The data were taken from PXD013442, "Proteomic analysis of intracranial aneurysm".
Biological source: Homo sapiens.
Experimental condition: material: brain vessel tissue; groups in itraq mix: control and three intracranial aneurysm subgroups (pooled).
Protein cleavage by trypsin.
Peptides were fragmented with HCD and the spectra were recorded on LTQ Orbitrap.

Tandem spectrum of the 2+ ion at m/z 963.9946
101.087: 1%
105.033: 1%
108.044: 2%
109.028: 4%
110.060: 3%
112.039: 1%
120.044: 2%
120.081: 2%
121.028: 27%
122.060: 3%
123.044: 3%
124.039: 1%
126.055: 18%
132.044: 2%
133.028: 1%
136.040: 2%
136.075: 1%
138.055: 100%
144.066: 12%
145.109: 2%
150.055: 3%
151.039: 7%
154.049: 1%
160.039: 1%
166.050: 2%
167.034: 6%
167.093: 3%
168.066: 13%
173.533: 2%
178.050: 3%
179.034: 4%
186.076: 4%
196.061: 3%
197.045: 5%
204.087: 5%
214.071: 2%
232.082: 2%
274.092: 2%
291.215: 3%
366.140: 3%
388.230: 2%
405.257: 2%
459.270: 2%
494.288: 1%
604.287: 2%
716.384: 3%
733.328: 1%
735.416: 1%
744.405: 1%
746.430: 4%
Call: (itraq4)-WGTDEAQFIYILGNR [90%]
Modifications: an iTRAQ 4-plex tag on the N-terminus
Molecular formula: C86[13C]3H131N22[15N]O25
Theoretical neutral mass: 1925.9757 Da
Share of listed intensity explained: 4%
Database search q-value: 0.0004
From protein: Annexin A6 (ANXA6, P08133)
Protein positions: 192-206
Ions assigned:
145.109,tag ion
604.287,b4
459.270,y4
120.081,imm. F
735.416,y6
733.328,b5
136.075,imm. Y